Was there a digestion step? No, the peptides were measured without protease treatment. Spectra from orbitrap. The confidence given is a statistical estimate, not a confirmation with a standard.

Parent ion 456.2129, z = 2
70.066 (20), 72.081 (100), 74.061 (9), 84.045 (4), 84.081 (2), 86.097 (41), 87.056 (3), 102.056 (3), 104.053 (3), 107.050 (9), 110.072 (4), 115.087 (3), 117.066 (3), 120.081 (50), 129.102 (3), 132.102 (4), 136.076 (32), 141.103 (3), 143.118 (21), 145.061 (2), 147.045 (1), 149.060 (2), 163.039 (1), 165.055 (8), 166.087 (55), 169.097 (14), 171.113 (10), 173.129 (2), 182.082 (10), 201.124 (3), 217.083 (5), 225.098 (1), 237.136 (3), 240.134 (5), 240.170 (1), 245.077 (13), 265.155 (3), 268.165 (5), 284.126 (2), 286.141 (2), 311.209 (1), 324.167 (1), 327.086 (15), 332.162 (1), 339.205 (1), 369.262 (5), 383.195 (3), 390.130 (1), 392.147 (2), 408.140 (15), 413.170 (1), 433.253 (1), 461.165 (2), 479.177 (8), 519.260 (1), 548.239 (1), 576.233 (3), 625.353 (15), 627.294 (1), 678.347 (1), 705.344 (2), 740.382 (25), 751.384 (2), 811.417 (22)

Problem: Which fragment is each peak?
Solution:
166.087: y1 +F
265.155: y2 +V
245.077: b2 +DE
408.140: b3 +Y
479.177: b4 +A
576.233: b5 +P
390.130: b3-H2O
461.165: b4-H2O
217.083: a2
548.239: a5
141.103: internal AP-CO
143.118: internal AV-CO
169.097: internal AP
171.113: internal AV
240.134: internal APA
268.165: internal PAV
332.162: internal YAP
339.205: internal APAV
70.066: immonium P
72.081: immonium V
84.045: immonium E-H2O
102.056: immonium E
120.081: immonium F
136.076: immonium Y

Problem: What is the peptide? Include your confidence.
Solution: {"DEYAPAVF": "very high, 99%"}

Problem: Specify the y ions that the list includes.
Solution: y1 and y2.

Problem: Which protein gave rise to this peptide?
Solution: Glycosylated lysosomal membrane protein (GLMP, Q8WWB7), residues 258 to 265.